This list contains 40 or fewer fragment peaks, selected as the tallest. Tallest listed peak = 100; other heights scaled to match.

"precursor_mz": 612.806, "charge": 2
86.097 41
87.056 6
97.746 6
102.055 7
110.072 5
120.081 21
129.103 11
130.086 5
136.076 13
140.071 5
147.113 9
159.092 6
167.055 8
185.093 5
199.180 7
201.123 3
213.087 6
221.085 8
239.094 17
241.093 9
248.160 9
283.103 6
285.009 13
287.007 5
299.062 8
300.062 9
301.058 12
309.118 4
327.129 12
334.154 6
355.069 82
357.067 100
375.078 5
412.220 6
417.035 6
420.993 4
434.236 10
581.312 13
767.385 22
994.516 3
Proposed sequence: ETNIWFWTK [secure]
Modifications: none; Formula: C60H81N13O15; Share of listed intensity explained: 34%; Bonds covered: 6 of 8; Protein match: Uncharacterized protein (SAMN05444388_105104, A0A1M5NS05); Species: Flavobacterium johnsoniae; Measured neutral mass: 1223.597 Da; Residues whose order the peaks leave open: E1-T2, N3-I4
Fragment ions:
86.097	Imm-L/I
87.056	Imm-N
102.055	a1
120.081	Imm-F
129.103	y1-18
130.086	y1-17
147.113	y1
159.092	Imm-W
213.087	b2-18
248.160	y2
327.129	b3-18
434.236	y3
581.312	y4
767.385	y5
994.516	y7

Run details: Biological source: Flavobacterium johnsoniae. Conditions of this sample: strain: CJ1827 (streptomycin-resistant derivative of ATCC 17061); material: cell lysate; medium: Casitone Yeast Extract (CYE); extract: anti-GFP co-immunoprecipitation after DSSO cross-linking. The protein sample was treated with trypsin for digestion. The measurements were made on Q Exactive Plus. Where isotope peaks gave a fragment's charge, it was converted to its singly charged m/z.